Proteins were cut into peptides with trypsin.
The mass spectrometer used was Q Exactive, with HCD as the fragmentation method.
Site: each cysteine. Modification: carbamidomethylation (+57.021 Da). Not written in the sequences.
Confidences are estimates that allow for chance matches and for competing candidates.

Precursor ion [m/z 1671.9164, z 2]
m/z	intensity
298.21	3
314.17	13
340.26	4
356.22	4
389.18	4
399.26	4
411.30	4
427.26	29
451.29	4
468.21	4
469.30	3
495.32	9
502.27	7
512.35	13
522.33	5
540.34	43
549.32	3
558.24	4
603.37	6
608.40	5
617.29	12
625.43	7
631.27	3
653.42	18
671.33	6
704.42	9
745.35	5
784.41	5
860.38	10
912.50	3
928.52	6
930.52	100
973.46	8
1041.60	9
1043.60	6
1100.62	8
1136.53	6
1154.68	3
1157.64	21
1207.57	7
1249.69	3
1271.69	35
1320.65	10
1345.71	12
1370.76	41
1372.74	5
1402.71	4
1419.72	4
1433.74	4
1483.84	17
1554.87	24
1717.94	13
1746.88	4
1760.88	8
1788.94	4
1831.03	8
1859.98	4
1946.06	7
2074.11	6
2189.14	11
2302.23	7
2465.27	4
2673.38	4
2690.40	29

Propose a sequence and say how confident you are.
  ILAELLPQYLDQDLYAIVNGGIPETTELLK | 99%

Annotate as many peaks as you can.
- 298.21: b3+
- 314.17: internal LAE
- 356.22: internal ELL
- 389.18: internal PQY
- 399.26: a4+
- 427.26: b4+
- 502.27: internal LPQY
- 512.35: a5+
- 522.33: b5-H2O+
- 540.34: b5+
- 558.24: internal PETTE
- 603.37: y5+
- 617.29: internal PQYLD
- 625.43: a6+
- 653.42: b6+
- 671.33: internal PETTEL
- 704.42: y6+
- 745.35: internal PQYLDQ
- 912.50: y8-H2O+
- 930.52: y8+
- 1041.60: b9+
- 1043.60: y9+
- 1100.62: y10+
- 1154.68: b10+
- 1157.64: y11+
- 1271.69: y12+
- 1345.71: y24++
- 1370.76: y13+
- 1483.84: y14+
- 1554.87: y15+
- 1717.94: y16+
- 1788.94: b15+
- 1831.03: y17+
- 1859.98: b16+
- 1946.06: y18+
- 2074.11: y19+
- 2189.14: y20+
- 2302.23: y21+
- 2465.27: y22+
- 2673.38: y24-NH3+
- 2690.40: y24+

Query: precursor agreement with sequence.
By calculation the m/z is 1671.9078, which means an error of +5.2 ppm.